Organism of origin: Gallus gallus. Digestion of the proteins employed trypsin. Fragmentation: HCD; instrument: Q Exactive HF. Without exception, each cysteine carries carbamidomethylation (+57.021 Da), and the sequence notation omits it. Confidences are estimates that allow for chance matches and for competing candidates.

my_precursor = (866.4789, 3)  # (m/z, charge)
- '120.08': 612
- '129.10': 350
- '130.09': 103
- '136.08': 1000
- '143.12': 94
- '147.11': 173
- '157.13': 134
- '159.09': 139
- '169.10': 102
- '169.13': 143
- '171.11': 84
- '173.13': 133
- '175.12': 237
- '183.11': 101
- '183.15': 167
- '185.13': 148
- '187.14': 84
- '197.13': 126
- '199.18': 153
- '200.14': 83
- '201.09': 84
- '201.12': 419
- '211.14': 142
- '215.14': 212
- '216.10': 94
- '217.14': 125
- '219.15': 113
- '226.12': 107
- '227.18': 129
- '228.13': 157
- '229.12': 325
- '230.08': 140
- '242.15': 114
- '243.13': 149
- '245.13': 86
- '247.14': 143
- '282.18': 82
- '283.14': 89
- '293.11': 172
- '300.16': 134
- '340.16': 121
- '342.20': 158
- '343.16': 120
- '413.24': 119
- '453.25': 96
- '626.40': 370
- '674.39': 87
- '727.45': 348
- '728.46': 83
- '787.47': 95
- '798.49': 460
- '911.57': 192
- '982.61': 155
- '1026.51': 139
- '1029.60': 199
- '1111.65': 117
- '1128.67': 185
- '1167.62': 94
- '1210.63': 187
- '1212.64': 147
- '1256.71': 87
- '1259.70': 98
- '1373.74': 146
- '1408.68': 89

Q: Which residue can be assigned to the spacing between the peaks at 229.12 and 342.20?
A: The gap comes to 113.08. The residue that fits is leucine or isoleucine (L/I), residue mass 113.08.

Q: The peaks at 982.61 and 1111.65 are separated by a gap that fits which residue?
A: That is a gap of 129.04, so it matches glutamate (E) (residue mass 129.04).

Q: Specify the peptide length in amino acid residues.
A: Length: 25 residues.

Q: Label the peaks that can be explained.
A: 136.08 -> Imm-Y | 798.49 -> y8 | 201.12 -> a2 | 626.40 -> y6 | 727.45 -> y7 | 229.12 -> b2 | 175.12 -> y1 | 911.57 -> y9 | 1210.63 -> b12 | 342.20 -> b3 | 982.61 -> y10 | 1026.51 -> b10 | 300.16 -> internal-DLA | 413.24 -> b4 | 1111.65 -> y11 | 242.15 -> internal-ALG | 1256.71 -> y12-H2O | 282.18 -> internal-PAL

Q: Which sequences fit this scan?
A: IDLALEQGDALALYEALATPALGLR
Estimated probability: 99%

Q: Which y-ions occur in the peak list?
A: y1, y6, y7, y8, y9, y10 and y11.

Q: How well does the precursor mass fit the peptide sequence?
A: Calculated m/z 866.4777 implies an error of +1.4 ppm.